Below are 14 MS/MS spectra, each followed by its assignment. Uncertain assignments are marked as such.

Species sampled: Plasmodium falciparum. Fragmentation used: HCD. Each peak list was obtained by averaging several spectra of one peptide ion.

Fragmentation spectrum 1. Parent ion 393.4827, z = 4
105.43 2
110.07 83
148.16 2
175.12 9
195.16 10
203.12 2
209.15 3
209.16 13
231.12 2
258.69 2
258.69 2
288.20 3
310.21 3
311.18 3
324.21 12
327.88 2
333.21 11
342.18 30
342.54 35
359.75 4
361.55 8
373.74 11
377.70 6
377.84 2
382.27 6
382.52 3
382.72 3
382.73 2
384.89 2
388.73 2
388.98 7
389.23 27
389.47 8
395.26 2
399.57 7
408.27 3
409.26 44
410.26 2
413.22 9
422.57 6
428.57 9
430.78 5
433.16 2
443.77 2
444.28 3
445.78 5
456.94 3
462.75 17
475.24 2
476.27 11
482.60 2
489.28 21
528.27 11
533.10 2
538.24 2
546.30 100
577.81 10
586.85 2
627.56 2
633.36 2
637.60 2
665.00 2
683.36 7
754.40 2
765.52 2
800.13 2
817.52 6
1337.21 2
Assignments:
110.07: H immonium
175.12: y1
203.12: internal-VM-CO
209.16: b1++
231.12: internal-VM
258.69: b2++
288.20: y2
324.21: b3++
342.18: y6++
342.54: b7+++
361.55: b8+++
373.74: b4++
377.70: y7++
388.98: precursor-H2O++++
389.23: precursor-NH3++++
389.47: precursor-NH3++++ iso1
399.57: b9+++
409.26: b5++
413.22: y8++
428.57: b10+++
462.75: y9++
489.28: y4
528.27: y10++
546.30: y5
577.81: y11++
633.36: b10-H2O++
683.36: y6
754.40: y7
817.52: b5
Peptide candidates:
* [iTRAQ4plex]-K[iTRAQ4plex]VMVAAHGNSLR - 99%
Chemical formula: C62[13C]6H119N21[15N]2O17S

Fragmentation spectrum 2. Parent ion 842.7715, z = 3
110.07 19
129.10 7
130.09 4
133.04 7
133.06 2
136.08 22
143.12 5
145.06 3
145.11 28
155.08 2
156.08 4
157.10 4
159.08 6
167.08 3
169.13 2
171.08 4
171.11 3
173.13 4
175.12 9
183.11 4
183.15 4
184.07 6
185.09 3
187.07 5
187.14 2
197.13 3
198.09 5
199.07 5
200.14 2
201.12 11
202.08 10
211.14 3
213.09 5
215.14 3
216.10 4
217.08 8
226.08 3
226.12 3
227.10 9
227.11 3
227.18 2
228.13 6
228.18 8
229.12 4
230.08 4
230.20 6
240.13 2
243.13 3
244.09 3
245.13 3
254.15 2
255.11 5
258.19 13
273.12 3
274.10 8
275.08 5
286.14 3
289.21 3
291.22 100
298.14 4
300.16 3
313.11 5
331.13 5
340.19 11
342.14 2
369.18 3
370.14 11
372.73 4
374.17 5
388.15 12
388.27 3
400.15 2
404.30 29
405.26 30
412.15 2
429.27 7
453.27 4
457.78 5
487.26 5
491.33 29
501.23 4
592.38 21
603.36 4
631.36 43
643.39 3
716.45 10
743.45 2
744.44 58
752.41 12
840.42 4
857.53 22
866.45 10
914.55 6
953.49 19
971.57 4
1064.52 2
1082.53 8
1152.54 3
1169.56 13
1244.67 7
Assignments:
133.04: C(cam) immonium
143.12: internal-IG-CO
145.06: internal-GS
145.11: tag ion
159.08: internal-SA
171.11: internal-IG
173.13: internal-LS-CO
183.11: internal-LS-H2O
184.07: internal-SN-H2O
187.07: internal-AD
198.09: internal-GSA-H2O
199.07: internal-SE-H2O
201.12: internal-LS
202.08: internal-SN
215.14: internal-EL-CO
216.10: internal-GSA
217.08: internal-SE
227.10: internal-PE
227.18: internal-LI
228.13: internal-IGG
229.12: internal-DL
230.20: a1
243.13: internal-EL
245.13: internal-FP
258.19: b1
273.12: internal-GGSA
274.10: internal-SAD
275.08: internal-NC[Carbamidomethyl]
291.22: y1
300.16: internal-ADL
313.11: internal-ESN-H2O
331.13: internal-ESN
340.19: internal-PEL
374.17: internal-FPE
404.30: y2
405.26: b2
453.27: internal-PELI
487.26: internal-FPEL
491.33: y3
592.38: y4
603.36: a4
631.36: b4
716.45: a5
744.44: b5
752.41: y5
857.53: b6
866.45: y6
914.55: b7
953.49: y7
971.57: b8
1064.52: y8-H2O
1082.53: y8
1152.54: y9-NH3
1169.56: y9
1244.67: b11
Peptide candidates:
* [iTRAQ4plex]-IFPELIGGSADLSESNC[Carbamidomethyl]TSLK[iTRAQ4plex] - 99%
Chemical formula: C104[13C]6H180N26[15N]2O37S

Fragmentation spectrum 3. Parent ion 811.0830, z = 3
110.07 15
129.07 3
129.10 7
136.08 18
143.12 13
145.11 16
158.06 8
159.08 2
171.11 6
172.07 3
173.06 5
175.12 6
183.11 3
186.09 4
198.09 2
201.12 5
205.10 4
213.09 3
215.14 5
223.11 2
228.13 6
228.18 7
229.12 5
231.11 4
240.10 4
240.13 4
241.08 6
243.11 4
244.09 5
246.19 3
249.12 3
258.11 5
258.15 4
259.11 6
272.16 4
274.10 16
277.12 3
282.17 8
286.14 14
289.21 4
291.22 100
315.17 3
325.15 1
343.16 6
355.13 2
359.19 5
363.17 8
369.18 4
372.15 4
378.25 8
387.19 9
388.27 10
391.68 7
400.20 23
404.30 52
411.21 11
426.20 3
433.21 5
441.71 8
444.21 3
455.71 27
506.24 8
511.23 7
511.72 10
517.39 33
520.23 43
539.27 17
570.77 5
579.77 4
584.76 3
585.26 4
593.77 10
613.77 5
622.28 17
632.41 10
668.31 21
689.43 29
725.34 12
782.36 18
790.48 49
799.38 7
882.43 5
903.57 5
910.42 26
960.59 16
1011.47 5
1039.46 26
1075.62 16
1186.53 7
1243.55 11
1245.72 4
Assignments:
110.07: H immonium
143.12: internal-GI-CO
145.11: tag ion
159.08: internal-TG
171.11: internal-GI
173.06: internal-DG
186.09: internal-GQ
201.12: internal-ID-CO
205.10: internal-FG
215.14: internal-IT
229.12: internal-ID
240.10: internal-EQ-H2O
243.11: internal-GGQ
244.09: internal-EGG
249.12: internal-EF-CO
258.11: internal-EQ
259.11: internal-EF-H2O
272.16: internal-GIT
274.10: internal-TGD
277.12: internal-EF
282.17: b1
286.14: internal-GID
291.22: y1
343.16: internal-GIDG
363.17: b5++
372.15: internal-QEGG
387.19: internal-DGIT
391.68: b6++
404.30: y2
411.21: b2
433.21: internal-FGID
455.71: b7++
511.23: b8-H2O++
511.72: b8-NH3++
517.39: y3
520.23: b8++
539.27: b3
584.76: b9-H2O++
585.26: b9-NH3++
593.77: b9++
613.77: b10-NH3++
622.28: b10++
632.41: y4
668.31: b4
689.43: y5
725.34: b5
782.36: b6
790.48: y6
882.43: a7
903.57: y7
910.42: b7
960.59: y8
1011.47: a8
1039.46: b8
1075.62: y9
1186.53: b9
1243.55: b10
1245.72: y11
Peptide candidates:
* [iTRAQ4plex]-HEQEGGQEFGIDGITGDIIK[iTRAQ4plex] - 99%
Chemical formula: C100[13C]6H167N27[15N]2O36

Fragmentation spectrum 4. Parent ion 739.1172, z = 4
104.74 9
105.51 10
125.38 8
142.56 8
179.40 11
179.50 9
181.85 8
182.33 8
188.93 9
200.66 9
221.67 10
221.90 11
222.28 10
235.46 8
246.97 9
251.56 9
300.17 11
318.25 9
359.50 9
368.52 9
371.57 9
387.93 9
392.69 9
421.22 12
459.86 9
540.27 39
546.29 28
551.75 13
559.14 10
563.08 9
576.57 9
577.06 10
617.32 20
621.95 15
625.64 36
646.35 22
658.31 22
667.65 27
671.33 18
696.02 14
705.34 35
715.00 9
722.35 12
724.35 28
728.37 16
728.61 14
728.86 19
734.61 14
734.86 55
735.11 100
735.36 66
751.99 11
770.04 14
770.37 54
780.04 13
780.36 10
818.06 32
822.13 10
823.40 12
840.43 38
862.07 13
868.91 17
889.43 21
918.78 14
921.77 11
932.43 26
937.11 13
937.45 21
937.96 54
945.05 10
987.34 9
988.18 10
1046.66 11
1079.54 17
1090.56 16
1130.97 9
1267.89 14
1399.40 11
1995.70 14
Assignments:
540.27: b9++
617.32: b5
621.95: b17+++
625.64: y18+++
646.35: y6
667.65: b18+++
671.33: y19+++
705.34: b19+++
724.35: b20+++
734.61: precursor-H2O++++
734.86: precursor-NH3++++
735.11: precursor-NH3++++ iso1
735.36: y13++
770.04: b21+++
823.40: y8-NH3
840.43: y8
889.43: y17++
932.43: b17++
937.96: y18++
1079.54: b9
1090.56: y10
Peptide candidates:
* [iTRAQ4plex]-GVAMNPVEHPHGGGNHQHIGHPSTVSR - 90%
Chemical formula: C122[13C]3H193N44[15N]O37S

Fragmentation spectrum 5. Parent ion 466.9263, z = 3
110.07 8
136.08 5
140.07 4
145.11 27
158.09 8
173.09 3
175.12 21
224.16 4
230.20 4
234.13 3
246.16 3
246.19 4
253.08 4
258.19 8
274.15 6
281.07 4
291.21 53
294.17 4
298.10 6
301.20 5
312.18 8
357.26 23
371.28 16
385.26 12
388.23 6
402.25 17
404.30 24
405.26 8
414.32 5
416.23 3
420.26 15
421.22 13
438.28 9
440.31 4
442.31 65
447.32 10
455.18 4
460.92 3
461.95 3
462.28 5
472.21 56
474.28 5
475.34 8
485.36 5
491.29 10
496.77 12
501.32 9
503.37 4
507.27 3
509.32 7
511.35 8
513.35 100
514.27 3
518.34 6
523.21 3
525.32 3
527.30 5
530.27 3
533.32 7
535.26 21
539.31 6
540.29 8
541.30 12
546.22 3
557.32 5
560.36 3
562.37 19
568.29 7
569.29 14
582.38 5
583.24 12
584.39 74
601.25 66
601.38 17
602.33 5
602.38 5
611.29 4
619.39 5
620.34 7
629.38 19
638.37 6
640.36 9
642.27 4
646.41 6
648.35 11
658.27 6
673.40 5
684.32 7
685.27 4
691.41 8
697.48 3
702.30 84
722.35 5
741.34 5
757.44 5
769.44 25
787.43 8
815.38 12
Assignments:
110.07: H immonium
145.11: tag ion
158.09: y1-NH3
175.12: y1
230.20: a1
258.19: b1
294.17: y2-H2O
298.10: internal-C[Carbamidomethyl]H
312.18: y2
371.28: b2
414.32: a3
442.31: b3
455.18: y3-NH3
460.92: precursor-H2O+++
472.21: y3
485.36: a4
513.35: b4
583.24: y4-H2O
584.39: b5
601.25: y4
685.27: y5-NH3
697.48: b6
702.30: y5
815.38: y6
Peptide candidates:
* [iTRAQ4plex]-ILAAALTEC[Carbamidomethyl]HR - 99%
Chemical formula: C57[13C]3H103N18[15N]O17S

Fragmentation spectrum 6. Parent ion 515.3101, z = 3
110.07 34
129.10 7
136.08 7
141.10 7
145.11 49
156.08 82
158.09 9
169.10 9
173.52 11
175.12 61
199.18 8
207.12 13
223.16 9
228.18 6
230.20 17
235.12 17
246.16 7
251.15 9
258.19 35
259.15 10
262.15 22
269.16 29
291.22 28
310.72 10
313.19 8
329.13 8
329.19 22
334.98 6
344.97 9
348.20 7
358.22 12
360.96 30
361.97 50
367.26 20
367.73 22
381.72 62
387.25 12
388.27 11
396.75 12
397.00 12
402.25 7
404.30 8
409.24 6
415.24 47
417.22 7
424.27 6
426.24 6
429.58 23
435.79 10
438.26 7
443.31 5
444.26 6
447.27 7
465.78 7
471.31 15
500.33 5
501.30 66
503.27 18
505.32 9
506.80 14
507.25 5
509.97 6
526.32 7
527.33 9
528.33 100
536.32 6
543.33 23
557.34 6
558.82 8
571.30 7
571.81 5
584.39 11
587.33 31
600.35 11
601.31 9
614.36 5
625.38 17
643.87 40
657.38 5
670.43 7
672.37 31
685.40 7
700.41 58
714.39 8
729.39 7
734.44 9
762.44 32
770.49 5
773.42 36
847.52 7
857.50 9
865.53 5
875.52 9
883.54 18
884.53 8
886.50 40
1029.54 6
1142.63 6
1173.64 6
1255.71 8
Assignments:
145.11: tag ion
158.09: y1-NH3
175.12: y1
230.20: a1
246.16: y2
258.19: b1
429.58: y11+++
465.78: y7++
501.30: y8++
536.32: b8++
543.33: b4
558.82: y9++
587.33: y5
600.35: b9++
614.36: b5
643.87: y11++
685.40: b6
1173.64: y10
Peptide candidates:
* [iTRAQ4plex]-LIGDAAK[iTRAQ4plex]NQVAR - 99%
Chemical formula: C61[13C]6H118N20[15N]2O19

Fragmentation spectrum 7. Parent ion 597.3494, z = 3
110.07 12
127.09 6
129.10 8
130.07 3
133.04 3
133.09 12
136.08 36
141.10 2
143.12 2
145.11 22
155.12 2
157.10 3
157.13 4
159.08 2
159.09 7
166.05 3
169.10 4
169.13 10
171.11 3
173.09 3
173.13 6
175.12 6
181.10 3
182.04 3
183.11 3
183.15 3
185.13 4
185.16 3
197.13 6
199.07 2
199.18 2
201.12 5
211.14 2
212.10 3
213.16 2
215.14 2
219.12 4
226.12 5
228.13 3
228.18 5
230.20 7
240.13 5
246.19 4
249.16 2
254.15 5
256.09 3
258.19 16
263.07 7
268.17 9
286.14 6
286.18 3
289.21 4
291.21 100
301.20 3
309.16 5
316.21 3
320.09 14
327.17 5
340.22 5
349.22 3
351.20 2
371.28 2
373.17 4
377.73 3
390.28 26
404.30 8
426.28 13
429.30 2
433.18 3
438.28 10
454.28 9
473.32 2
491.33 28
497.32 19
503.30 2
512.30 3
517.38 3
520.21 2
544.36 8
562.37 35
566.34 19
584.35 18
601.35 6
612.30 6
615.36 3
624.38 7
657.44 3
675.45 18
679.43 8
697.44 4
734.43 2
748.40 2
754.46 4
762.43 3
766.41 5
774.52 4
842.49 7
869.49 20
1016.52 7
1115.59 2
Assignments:
141.10: internal-PA-CO
143.12: internal-LG-CO
145.11: tag ion
157.13: internal-LA-CO
159.08: internal-AS
169.10: internal-PA
171.11: internal-LG
173.09: internal-AT
173.13: internal-SL-CO
183.11: internal-SL-H2O
185.13: internal-LA
185.16: internal-VL-CO
201.12: internal-SL
213.16: internal-VL
230.20: a1
240.13: internal-PAA
258.19: b1
263.07: internal-DM[Oxidation]
268.17: internal-LAT-H2O
286.14: internal-LGD
286.18: internal-LAT
291.21: y1
320.09: internal-GDM[Oxidation]
327.17: internal-PAAS
373.17: internal-SLGD
390.28: y2
426.28: b3
433.18: internal-LGDM[Oxidation]
473.32: y3-H2O
491.33: y3
497.32: b4
544.36: y4-H2O
562.37: y4
566.34: b5-H2O
584.35: b5
657.44: y5-H2O
675.45: y5
679.43: b6-H2O
697.44: b6
754.46: b7
774.52: y6
869.49: b8
1016.52: b9
1115.59: b10
Peptide candidates:
* [iTRAQ4plex]-LPAASLGDM[Oxidation]VLATVK[iTRAQ4plex] - 99%
Chemical formula: C74[13C]6H140N18[15N]2O23S

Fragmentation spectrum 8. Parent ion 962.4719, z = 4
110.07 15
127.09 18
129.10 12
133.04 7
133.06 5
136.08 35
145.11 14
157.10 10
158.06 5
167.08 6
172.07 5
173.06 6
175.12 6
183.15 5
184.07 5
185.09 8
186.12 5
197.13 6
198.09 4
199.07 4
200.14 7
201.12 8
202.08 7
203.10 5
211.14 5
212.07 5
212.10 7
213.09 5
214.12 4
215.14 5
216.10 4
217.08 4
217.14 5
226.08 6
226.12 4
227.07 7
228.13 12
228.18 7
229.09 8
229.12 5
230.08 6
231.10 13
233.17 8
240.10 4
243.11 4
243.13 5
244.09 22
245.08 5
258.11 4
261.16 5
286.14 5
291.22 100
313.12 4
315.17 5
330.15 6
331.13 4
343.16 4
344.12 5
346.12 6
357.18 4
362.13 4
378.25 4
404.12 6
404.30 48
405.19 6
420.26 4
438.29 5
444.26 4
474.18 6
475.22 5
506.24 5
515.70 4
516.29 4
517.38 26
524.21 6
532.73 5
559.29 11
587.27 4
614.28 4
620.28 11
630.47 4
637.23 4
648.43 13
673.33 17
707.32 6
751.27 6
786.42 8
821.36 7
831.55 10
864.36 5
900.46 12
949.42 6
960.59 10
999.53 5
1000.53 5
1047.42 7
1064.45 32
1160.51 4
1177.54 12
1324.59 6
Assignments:
133.04: C(cam) immonium
136.08: Y immonium
145.11: tag ion
291.22: y1
313.12: internal-ESN-H2O
315.17: internal-SNL
330.15: internal-SNQ
331.13: internal-ESN
346.12: internal-TED
357.18: internal-QDI
404.12: internal-C[Carbamidomethyl]EN
404.30: y2
405.19: b2
474.18: internal-TEDQ
506.24: b3
517.38: y3
620.28: b4
630.47: y4
637.23: internal-PSYC[Carbamidomethyl]E
707.32: b5
751.27: internal-PSYC[Carbamidomethyl]EN
821.36: b6
831.55: y6
949.42: b7
960.59: y7
1047.42: b8-NH3
1064.45: b8
1160.51: b9-NH3
1177.54: b9
1324.59: b10
Peptide candidates:
* [iTRAQ4plex]-METNSNQDIFITEDQIPSYC[Carbamidomethyl]ENIESNLLIK[iTRAQ4plex] - 99%
Chemical formula: C160[13C]6H264N40[15N]2O58S2

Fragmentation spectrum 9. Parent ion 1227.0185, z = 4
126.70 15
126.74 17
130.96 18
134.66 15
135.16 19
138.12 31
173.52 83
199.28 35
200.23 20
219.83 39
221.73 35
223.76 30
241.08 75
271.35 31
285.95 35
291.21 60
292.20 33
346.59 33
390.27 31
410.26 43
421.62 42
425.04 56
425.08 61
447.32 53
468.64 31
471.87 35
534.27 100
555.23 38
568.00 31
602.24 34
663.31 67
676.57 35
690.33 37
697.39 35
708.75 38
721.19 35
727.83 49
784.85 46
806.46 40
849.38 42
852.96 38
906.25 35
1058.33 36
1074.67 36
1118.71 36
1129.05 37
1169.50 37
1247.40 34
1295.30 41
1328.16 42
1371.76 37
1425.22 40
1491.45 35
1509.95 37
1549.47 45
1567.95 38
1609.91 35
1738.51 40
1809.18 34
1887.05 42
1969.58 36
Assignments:
291.21: y1
534.27: b6++
663.31: b8++
727.83: b9++
784.85: b10++
849.38: b11++
Peptide candidates:
* [iTRAQ4plex]-K[iTRAQ4plex]YEQDDEEENEEEEEEEEEEEGEEENK[iTRAQ4plex]EDEEFFK[iTRAQ4plex] - 60%

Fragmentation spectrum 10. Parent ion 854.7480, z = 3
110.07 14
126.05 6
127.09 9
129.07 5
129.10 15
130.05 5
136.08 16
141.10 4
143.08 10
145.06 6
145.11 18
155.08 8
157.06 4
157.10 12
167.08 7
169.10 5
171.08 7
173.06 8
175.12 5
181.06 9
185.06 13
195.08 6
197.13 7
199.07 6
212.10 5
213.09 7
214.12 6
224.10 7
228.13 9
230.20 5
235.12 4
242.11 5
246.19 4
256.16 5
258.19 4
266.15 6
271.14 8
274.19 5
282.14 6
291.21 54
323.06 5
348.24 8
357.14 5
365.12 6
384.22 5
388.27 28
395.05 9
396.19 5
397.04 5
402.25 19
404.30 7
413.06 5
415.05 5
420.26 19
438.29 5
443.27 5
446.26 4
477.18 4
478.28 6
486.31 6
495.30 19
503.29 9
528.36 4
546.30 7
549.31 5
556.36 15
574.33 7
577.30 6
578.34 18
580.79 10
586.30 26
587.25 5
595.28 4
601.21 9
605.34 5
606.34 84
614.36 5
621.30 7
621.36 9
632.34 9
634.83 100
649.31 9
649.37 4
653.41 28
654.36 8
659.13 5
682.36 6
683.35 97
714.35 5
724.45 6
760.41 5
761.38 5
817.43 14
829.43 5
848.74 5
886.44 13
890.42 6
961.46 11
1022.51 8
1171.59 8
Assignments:
110.07: H immonium
145.11: tag ion
230.20: a1
258.19: b1
274.19: y1-NH3
291.21: y1
402.25: y2-H2O
420.26: y2
446.26: b3
549.31: a4
577.30: b4
682.36: y4
714.35: b5
829.43: y5
848.74: precursor-H2O+++
886.44: y6
Peptide candidates:
* [iTRAQ4plex]-IMGMHLC[Carbamidomethyl]SGGHLTHGFFDEK[iTRAQ4plex] - 90%
Chemical formula: C107[13C]6H172N30[15N]2O30S3

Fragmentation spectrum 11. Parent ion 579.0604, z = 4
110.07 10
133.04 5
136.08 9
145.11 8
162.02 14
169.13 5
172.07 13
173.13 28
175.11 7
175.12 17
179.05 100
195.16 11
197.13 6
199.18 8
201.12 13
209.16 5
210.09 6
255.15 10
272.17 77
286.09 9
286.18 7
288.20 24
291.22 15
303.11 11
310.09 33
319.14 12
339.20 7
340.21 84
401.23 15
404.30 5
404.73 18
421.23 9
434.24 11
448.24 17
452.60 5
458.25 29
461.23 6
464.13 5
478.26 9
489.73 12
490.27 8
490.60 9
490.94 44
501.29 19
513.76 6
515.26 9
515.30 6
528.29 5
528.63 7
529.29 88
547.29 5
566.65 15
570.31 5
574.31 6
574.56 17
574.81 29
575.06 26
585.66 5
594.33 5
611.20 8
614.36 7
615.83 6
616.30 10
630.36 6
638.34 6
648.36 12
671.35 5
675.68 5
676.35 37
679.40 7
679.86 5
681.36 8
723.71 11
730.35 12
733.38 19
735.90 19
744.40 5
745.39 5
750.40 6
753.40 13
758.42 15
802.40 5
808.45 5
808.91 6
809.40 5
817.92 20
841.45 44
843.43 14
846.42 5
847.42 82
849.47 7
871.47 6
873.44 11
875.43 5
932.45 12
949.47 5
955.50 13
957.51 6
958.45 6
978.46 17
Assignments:
145.11: tag ion
175.12: y1
209.16: b1++
255.15: y2-NH3
272.17: y2
340.21: b3++
404.73: b4++
452.60: b7+++
478.26: b5++
490.94: b8+++
515.26: y4
528.63: b9+++
566.65: b10+++
574.56: precursor-H2O++++
574.81: precursor-NH3++++
575.06: precursor-NH3++++ iso1
615.83: y9++
638.34: b12+++
671.35: y10-NH3++
679.40: b3
679.86: y10++
681.36: b13+++
730.35: y6
735.90: b8++
753.40: y11++
808.45: b4
808.91: y12-H2O++
809.40: y12-NH3++
817.92: y12++
843.43: y7
849.47: b10++
875.43: y13++
958.45: y8
Peptide candidates:
* [iTRAQ4plex]-K[iTRAQ4plex]FDEFQK[iTRAQ4plex]DLNTNEPR - 99%
Chemical formula: C94[13C]9H161N26[15N]3O31

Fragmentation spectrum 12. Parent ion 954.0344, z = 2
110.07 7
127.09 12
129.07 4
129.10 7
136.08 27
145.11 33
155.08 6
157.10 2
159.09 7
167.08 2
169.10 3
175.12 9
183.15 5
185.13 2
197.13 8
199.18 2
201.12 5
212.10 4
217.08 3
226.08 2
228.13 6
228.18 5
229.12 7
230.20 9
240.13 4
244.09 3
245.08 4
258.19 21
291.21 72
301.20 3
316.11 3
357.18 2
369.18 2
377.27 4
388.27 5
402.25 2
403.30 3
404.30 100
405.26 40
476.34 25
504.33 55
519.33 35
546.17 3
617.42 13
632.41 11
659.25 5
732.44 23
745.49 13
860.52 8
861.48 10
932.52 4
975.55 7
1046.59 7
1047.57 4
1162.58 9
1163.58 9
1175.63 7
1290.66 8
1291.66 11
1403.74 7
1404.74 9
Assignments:
145.11: tag ion
201.12: internal-LD-CO
217.08: internal-DE-CO
229.12: internal-LD
230.20: a1
245.08: internal-DE
258.19: b1
291.21: y1
316.11: internal-DEA
377.27: a2
404.30: y2
405.26: b2
476.34: a3
504.33: b3
519.33: y3
617.42: b4
632.41: y4
732.44: b5
745.49: y5
860.52: y6
861.48: b6
932.52: b7
975.55: y7
1046.59: y8
1162.58: b9
1163.58: b9 iso1
1175.63: y9
1290.66: y10
1291.66: y10 iso1
1403.74: y11
1404.74: y11 iso1
Peptide candidates:
* [iTRAQ4plex]-LFVLDEADDLIDIK[iTRAQ4plex] - 99%
Chemical formula: C82[13C]6H143N17[15N]2O27

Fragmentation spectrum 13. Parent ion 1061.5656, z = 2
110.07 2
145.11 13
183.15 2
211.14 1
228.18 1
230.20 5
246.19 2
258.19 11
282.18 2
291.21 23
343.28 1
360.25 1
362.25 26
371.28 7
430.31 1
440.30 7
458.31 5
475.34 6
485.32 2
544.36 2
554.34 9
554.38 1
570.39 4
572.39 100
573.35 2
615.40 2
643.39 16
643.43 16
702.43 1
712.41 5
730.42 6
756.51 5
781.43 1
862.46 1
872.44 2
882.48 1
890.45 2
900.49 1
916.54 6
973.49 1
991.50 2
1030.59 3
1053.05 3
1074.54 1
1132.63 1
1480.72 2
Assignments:
145.11: tag ion
183.15: internal-PL-CO
211.14: internal-PL
230.20: a1
258.19: b1
282.18: internal-LAP
291.21: y1
343.28: a2
362.25: y2
371.28: b2
430.31: a3
440.30: b3-H2O
458.31: b3
475.34: y3
554.34: b4-H2O
554.38: y4-H2O
572.39: y4
615.40: a5
643.39: b5
643.43: y5
702.43: a6
712.41: b6-H2O
730.42: b6
756.51: y6
862.46: a7
872.44: b7-H2O
890.45: b7
916.54: y7
973.49: b8-H2O
991.50: b8
1030.59: y8
1053.05: precursor-NH3++
1074.54: b9-H2O
Peptide candidates:
* [iTRAQ4plex]-IISNASC[Carbamidomethyl]TTNC[Carbamidomethyl]LAPLAK[iTRAQ4plex] - 99%
Chemical formula: C84[13C]6H156N24[15N]2O28S2

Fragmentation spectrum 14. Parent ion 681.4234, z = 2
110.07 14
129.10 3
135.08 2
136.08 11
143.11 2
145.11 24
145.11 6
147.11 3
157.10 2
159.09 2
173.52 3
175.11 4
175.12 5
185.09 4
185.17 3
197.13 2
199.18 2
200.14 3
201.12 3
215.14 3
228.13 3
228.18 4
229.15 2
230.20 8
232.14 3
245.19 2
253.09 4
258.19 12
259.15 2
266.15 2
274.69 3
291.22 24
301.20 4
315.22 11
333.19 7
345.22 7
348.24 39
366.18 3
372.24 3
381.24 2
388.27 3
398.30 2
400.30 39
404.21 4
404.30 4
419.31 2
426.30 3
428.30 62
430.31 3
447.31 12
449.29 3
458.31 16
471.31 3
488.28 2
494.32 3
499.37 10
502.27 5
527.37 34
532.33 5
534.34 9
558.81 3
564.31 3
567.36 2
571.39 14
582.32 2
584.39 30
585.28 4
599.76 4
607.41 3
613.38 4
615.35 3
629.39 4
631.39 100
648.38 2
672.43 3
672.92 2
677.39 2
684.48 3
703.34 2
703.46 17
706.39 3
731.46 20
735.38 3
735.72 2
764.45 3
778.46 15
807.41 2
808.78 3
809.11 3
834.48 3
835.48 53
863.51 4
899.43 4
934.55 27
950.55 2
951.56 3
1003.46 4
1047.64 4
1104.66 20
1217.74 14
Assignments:
129.10: internal-VG-CO
145.11: tag ion
157.10: internal-VG
185.09: internal-PS
230.20: a1
258.19: b1
291.22: y1
315.22: b2
348.24: y2
400.30: a3
428.30: b3
447.31: y3
499.37: a4
527.37: b4
534.34: y4
584.39: b5
613.38: y5-H2O
631.39: y5
703.46: a6
731.46: b6
778.46: y6
835.48: y7
934.55: y8
1047.64: y9
1104.66: y10
Peptide candidates:
* [iTRAQ4plex]-IGLVGFPSVGK[iTRAQ4plex] - 99%
Chemical formula: C59[13C]6H108N14[15N]2O15